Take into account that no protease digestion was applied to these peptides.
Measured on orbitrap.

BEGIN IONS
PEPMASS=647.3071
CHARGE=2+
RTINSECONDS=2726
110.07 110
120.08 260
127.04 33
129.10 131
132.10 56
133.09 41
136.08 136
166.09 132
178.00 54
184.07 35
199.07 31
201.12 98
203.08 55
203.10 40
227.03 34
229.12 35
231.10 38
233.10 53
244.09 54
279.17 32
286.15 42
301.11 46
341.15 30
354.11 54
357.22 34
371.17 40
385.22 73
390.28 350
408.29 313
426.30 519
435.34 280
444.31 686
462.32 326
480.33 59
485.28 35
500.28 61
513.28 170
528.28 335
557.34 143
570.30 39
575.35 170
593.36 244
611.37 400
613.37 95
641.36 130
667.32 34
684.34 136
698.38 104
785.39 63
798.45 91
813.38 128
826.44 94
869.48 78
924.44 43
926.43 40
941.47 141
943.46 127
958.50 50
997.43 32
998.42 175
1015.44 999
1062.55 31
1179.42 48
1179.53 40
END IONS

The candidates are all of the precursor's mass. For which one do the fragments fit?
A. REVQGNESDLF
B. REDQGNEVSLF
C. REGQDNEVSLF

REVQGNESDLF, labeled A. Matched b and y ion counts: 9 for A, 4 for B and 4 for C.

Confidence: 0.99
Fragment assignments: imm F 120.08, y1 166.09, y2 279.17, b2 286.15, internal-GNE 301.11, a3 357.22, b3 385.22, a4 485.28, b4 513.28, b5 570.30, b6-17 667.32, b6 684.34, a7 785.39, b7 813.38, b9-18 997.43, b9-17 998.42, b9 1015.44